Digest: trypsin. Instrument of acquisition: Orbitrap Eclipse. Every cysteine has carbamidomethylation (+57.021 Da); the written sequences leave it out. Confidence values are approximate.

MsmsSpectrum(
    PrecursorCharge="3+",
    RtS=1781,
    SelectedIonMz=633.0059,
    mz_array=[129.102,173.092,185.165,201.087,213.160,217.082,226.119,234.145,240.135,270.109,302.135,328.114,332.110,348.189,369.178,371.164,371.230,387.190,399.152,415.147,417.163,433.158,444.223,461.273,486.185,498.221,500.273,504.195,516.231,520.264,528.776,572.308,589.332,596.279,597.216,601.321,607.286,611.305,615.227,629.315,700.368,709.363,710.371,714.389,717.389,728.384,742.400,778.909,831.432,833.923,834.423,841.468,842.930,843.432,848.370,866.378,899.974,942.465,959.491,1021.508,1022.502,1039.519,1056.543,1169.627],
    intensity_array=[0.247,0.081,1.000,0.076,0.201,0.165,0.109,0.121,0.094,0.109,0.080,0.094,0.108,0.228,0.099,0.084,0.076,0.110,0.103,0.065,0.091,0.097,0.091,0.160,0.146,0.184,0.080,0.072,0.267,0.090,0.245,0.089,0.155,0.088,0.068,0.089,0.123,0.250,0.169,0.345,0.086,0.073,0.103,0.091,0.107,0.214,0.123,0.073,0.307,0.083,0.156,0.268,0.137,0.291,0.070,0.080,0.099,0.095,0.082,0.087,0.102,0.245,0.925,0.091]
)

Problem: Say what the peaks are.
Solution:
  234.145 y2
  348.189 y3
  461.273 y4
  589.332 y5
  717.389 y6
  831.432 y7
  959.491 y8
  1056.543 y9
  528.776 y9++
  1169.627 y10
  842.930 y14++
  213.160 b2
  728.384 b6
  841.468 b7
  129.102 y1-H2O
  572.308 y5-NH3
  700.368 y6-NH3
  942.465 y8-NH3
  1039.519 y9-NH3
  520.264 y9-NH3++
  833.923 y14-H2O++
  834.423 y14-NH3++
  710.371 b6-H2O
  185.165 a2
  226.119 internal PQ
  369.178 internal EEK-H2O
  371.230 internal KEI
  387.190 internal EEK
  500.273 internal IEEK
  516.231 internal EEKE
  596.279 internal PQNQQ
  709.363 internal PQNQQI

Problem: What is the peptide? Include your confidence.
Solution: VIEEKEIPQNQQINSK (prob. 99%)

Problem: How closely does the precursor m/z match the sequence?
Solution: Calculated m/z: 633.0057; error: +0.3 ppm.

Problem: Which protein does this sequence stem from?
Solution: NAD(P)H-quinone oxidoreductase subunit M, chloroplastic (KIW84_052564, A0A9D5AC36, Pisum sativum), residues 51 to 66.